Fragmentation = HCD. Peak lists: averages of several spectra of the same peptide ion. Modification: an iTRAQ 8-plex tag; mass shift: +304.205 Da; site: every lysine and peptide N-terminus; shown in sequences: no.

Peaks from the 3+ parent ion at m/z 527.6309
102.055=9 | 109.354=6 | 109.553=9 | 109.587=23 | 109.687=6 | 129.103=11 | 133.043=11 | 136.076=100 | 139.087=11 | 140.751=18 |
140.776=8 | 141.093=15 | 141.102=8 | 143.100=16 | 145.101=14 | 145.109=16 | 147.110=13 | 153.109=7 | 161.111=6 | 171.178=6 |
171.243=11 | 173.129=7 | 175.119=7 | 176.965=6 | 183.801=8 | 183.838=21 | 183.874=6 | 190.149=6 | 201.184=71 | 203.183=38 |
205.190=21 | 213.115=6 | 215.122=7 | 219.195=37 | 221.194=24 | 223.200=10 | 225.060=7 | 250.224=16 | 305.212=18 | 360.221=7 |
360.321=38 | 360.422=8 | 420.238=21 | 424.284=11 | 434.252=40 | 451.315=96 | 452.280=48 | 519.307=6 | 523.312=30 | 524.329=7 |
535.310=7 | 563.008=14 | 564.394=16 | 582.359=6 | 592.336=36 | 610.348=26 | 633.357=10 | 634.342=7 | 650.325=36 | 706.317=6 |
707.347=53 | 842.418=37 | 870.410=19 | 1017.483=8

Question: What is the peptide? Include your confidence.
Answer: ETDGYFIK (99%)

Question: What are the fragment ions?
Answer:
m/z 136.076: imm Y
m/z 451.315: y1
m/z 707.347: b4
m/z 434.252: b1
m/z 842.418: a5
m/z 650.325: b3
m/z 870.410: b5
m/z 305.212: tag ion
m/z 564.394: y2
m/z 102.055: imm E
m/z 1017.483: b6

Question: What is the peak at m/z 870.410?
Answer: The annotation at m/z 870.410 is b5, which stands for the first 5 residues (ETDGY), charge 1+.

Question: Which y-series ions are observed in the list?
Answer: y1 and y2.